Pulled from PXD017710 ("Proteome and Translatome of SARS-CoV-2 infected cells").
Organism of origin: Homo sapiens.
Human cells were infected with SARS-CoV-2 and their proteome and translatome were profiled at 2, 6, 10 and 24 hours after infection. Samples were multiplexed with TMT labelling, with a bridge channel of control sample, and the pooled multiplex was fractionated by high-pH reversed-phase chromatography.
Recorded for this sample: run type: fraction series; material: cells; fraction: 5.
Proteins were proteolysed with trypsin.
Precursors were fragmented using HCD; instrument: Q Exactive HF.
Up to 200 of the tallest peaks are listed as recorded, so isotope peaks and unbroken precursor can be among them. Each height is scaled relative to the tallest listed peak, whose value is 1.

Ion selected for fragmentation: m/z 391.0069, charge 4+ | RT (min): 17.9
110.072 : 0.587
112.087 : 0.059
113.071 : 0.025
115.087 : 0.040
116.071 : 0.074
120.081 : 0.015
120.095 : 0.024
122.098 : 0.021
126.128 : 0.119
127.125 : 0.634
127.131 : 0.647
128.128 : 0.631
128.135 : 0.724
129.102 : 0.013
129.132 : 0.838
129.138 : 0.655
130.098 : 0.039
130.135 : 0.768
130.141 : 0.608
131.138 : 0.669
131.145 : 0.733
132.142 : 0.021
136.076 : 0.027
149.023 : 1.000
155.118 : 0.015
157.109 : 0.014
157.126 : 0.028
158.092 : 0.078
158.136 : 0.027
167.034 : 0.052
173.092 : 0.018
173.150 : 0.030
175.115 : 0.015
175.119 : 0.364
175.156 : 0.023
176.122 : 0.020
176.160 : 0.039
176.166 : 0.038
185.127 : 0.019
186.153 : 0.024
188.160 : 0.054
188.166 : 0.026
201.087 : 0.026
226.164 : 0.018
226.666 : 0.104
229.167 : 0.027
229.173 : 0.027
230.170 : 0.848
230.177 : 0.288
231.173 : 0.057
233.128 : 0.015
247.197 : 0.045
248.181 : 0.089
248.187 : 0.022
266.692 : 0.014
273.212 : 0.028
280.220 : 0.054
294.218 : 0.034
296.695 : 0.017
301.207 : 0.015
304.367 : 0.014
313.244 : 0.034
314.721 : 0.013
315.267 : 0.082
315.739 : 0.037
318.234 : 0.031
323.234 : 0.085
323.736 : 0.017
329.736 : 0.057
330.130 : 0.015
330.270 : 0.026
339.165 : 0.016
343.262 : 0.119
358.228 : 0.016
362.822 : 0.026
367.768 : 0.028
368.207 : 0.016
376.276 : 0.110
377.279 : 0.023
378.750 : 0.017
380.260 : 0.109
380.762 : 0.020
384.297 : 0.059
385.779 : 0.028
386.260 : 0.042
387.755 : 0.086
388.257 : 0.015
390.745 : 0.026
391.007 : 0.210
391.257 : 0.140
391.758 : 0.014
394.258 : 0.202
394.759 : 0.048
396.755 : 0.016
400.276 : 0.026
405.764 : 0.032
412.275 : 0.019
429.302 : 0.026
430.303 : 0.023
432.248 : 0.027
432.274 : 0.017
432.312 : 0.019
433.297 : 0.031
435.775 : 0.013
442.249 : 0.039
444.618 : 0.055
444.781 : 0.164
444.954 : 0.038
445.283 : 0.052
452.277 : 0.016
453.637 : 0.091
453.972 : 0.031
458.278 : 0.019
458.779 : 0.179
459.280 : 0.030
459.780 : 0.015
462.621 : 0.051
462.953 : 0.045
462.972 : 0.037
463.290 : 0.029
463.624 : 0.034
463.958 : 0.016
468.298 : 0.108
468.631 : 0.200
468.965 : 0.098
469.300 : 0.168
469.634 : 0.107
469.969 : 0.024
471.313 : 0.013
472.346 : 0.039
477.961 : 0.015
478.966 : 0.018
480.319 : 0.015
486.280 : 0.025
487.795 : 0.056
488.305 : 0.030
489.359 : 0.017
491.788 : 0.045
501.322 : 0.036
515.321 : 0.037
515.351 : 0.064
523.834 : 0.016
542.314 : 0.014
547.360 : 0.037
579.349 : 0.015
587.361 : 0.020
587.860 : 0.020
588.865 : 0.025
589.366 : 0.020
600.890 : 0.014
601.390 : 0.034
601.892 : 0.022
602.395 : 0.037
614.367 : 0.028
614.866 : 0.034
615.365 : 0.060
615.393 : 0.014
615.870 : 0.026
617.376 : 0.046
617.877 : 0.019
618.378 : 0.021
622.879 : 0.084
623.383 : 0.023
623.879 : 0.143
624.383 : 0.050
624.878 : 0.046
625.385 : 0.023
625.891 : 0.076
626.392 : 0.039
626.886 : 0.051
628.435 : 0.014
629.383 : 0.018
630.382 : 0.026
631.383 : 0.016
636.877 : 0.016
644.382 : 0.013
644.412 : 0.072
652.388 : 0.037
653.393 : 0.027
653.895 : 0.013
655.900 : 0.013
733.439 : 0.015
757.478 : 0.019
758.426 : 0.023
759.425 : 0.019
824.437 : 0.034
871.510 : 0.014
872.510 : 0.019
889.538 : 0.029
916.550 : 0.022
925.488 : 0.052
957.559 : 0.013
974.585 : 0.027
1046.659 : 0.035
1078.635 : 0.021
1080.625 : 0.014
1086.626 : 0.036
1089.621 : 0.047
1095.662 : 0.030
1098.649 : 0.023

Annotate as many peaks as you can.
Imm-R-NH3 = 112.09 | reporter ion = 126.13 | reporter ion = 127.13 | reporter ion = 127.13 | reporter ion = 128.13 | reporter ion = 128.14 | reporter ion = 129.13 | reporter ion = 129.14 | reporter ion = 130.14 | reporter ion = 130.14 | reporter ion = 131.14 | reporter ion = 131.15 | reporter ion isotope = 132.14 | y1-H2O = 157.11 | y1-NH3 = 158.09 | y1 = 175.12 | y1 isotope = 176.12 | cleaved tag = 230.17 | cleaved tag isotope = 231.17 | y2++ = 266.69 | b1++ = 294.22 | y3-NH3++ = 314.72 | y3++ = 323.23 | y3++ isotope = 323.74 | b2++ = 329.74 | y4-H2O++ = 378.75 | y4++ = 387.76 | y4++ isotope = 388.26 | prec++++ = 391.01 | prec++++ isotope = 391.26 | b3++ = 394.26 | b3++ isotope = 394.76 | y5++ = 452.28 | b4++ = 458.78 | b4++ isotope = 459.28 | b4++ 2nd isotope = 459.78 | b6+++ = 462.97 | y6++ = 487.80 | b5++ = 515.32 | y2-NH3 = 515.35 | y3-NH3 = 628.44 | y4-NH3 = 757.48 | b4 = 916.55 | y6-NH3 = 957.56 | y6 = 974.59

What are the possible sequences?
[TMT6plex]-K[TMT6plex]AEELK[TMT6plex]R (confidence 0.99)

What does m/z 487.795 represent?
m/z 487.795 corresponds to y6++, i.e. the last 6 residues (AEELKR), charge 2+.

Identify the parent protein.
SPATS2-like protein (SPATS2L, Q9NUQ6), residues 292 to 298.